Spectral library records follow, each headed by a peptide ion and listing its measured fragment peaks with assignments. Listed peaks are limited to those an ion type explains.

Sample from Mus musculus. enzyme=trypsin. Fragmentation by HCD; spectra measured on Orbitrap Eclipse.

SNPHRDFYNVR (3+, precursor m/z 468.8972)
(110.071, 13) immonium H|(120.080, 17) immonium F|(136.075, 18) immonium Y
(175.118, 30) y1|(202.081, 12) b2|(401.872, 24) y9(3+)
(485.246, 16) y7(2+)|(545.265, 9) y8-17(2+)|(553.777, 39) y8(2+)
(593.792, 13) y9-17(2+)|(602.303, 100) y9(2+)|(698.359, 8) y5
Confidence: 0.99

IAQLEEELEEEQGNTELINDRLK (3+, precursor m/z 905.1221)
(157.133, 36) a2|(185.128, 43) b2|(200.103, 33) int(AQ)
(215.139, 35) int(LE-28)|(225.124, 21) int(LE-18)|(241.082, 58) int(EE-18)
(243.134, 65) int(LE)|(259.093, 59) int(EE)|(313.187, 100) b3
(354.166, 32) int(LEE-18)|(370.125, 26) int(EEE-18)|(372.177, 36) int(LEE)
(388.136, 28) int(EEE)|(416.299, 51) y3|(501.221, 29) int(LEEE)
(645.369, 81) y5|(758.453, 59) y6|(829.927, 22) y14(2+)
(871.538, 52) y7|(894.441, 22) y15(2+)|(950.980, 18) y16(2+)
(1000.577, 23) y8|(1015.503, 16) y17(2+)|(1080.026, 30) y18(2+)
(1101.619, 27) y9|(1144.544, 33) y19(2+)|(1201.088, 33) y20(2+)
(1215.665, 22) y10|(1255.661, 18) y11-17|(1256.600, 17) y21-17(2+)
(1272.693, 71) y11|(1400.751, 46) y12|(1529.786, 24) y13
Confidence: 0.99

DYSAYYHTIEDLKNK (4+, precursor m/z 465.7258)
(110.071, 16) immonium H|(129.102, 81) y1-18|(131.081, 41) y2(2+)
(136.076, 73) immonium Y|(251.103, 100) a2|(251.671, 18) y4(2+)
(261.156, 20) y2|(402.177, 28) int(YHT)|(540.296, 16) y9-18(2+)
(549.301, 26) y9(2+)|(621.828, 15) y10-18(2+)|(712.366, 22) y11(2+)
(746.406, 11) y6|(859.485, 10) y7|(960.537, 17) y8
Confidence: 0.99

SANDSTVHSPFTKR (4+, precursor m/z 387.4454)
(110.071, 29) immonium H|(120.081, 24) immonium F|(131.081, 59) a2
(159.077, 17) b2|(173.128, 25) int(TV-28)|(175.119, 100) y1
(183.113, 10) int(TV-18)|(201.123, 13) int(TV)|(225.098, 12) int(HS)
(404.261, 14) y3|(427.734, 15) y7-18(2+)|(436.740, 20) y7(2+)
(486.271, 16) y8(2+)|(551.327, 10) y4|(580.316, 10) y10(2+)
(648.381, 42) y5|(735.412, 38) y6|(872.470, 19) y7
Confidence: 0.99